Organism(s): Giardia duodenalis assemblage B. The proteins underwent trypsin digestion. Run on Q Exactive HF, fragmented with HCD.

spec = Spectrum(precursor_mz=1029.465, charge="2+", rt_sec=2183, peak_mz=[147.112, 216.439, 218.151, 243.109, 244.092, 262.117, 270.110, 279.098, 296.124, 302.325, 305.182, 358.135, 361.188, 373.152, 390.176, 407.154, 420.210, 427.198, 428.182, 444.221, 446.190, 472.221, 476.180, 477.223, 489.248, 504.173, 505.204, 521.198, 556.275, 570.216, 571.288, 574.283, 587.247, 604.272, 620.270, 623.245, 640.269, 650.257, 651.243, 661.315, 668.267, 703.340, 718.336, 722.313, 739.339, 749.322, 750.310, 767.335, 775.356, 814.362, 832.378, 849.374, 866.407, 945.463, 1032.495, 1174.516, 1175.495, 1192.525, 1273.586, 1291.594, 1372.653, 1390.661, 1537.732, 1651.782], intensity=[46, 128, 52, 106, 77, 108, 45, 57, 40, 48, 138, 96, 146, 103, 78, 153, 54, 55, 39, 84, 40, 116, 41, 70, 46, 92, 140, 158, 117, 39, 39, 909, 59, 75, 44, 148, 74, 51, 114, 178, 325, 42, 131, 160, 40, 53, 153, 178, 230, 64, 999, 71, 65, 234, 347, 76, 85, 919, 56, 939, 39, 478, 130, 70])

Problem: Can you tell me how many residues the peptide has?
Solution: It has 20 residues.

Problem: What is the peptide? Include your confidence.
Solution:
* YDQNFVVC[+57.0215]SIGGGSPGDSAK | 0.99

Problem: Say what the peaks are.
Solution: y1 147.112, y2 218.151, QN internal 243.109, DQ internal 244.092, NF internal 262.117, PGD internal 270.110, b2 279.098, y3 305.182, DQN internal 358.135, NFV internal 361.188, QNF internal 390.176, b3 407.154, y4 420.210, QNFV internal 489.248, b4-NH3 504.173, DQNF internal 505.204, b4 521.198, y6-H2O 556.275, y6 574.283, a5 640.269, b5-H2O 650.257, b5-NH3 651.243, y7 661.315, b5 668.267, y8 718.336, a6 739.339, b6-H2O 749.322, b6-NH3 750.310, b6 767.335, y9 775.356, y10-H2O 814.362, y10 832.378, b7-NH3 849.374, b7 866.407, y11 945.463, y12 1032.495, y13-H2O 1174.516, y13-NH3 1175.495, y13 1192.525, y14-H2O 1273.586, y14 1291.594, y15-H2O 1372.653, y15 1390.661, y16 1537.732, y17 1651.782

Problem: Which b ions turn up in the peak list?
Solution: b2, b3, b4, b5, b6 and b7.

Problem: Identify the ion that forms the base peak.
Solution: At m/z 832.378 the ion is y10, which denotes the last 10 residues (GGGSPGDSAK), charge 1+.

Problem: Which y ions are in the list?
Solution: y1, y2, y3, y4, y6, y7, y8, y9, y10, y11, y12, y13, y14, y15, y16 and y17.